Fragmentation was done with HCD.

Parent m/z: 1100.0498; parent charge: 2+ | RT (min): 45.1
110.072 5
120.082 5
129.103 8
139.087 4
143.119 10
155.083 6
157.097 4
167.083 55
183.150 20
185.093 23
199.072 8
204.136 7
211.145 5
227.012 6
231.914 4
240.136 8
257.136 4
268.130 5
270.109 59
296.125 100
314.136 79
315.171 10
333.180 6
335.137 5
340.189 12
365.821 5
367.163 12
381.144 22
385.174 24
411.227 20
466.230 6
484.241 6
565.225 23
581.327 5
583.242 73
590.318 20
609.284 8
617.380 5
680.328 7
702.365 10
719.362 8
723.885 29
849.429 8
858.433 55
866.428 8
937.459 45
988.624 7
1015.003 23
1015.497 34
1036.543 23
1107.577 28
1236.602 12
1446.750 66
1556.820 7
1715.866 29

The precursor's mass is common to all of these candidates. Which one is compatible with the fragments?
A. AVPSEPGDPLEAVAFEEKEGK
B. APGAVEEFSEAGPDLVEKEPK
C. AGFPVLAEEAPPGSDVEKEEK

AVPSEPGDPLEAVAFEEKEGK, candidate A.

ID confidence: 99%
Ion assignments: 204.14 is y2 | 333.18 is y3 | 590.32 is y5 | 719.36 is y6 | 866.43 is y7 | 937.46 is y8 | 1036.54 is y9 | 1107.58 is y10 | 1236.60 is y11 | 1446.75 is y13 | 723.89 is y13(2+) | 1715.87 is y16 | 858.43 is y16(2+) | 1015.00 is y19(2+) | 484.24 is b5 | 129.10 is y1-18 | 315.17 is y3-18 | 849.43 is y16-18(2+) | 466.23 is b5-18 | 143.12 is a2 | 270.11 is PGD internal | 296.13 is PSE-18 internal | 314.14 is PSE internal | 340.19 is PLE internal | 367.16 is PGDP internal | 411.23 is PLEA internal | 583.24 is PSEPGD internal | 120.08 is imm(F) | 1015.50 is y19(2+) iso1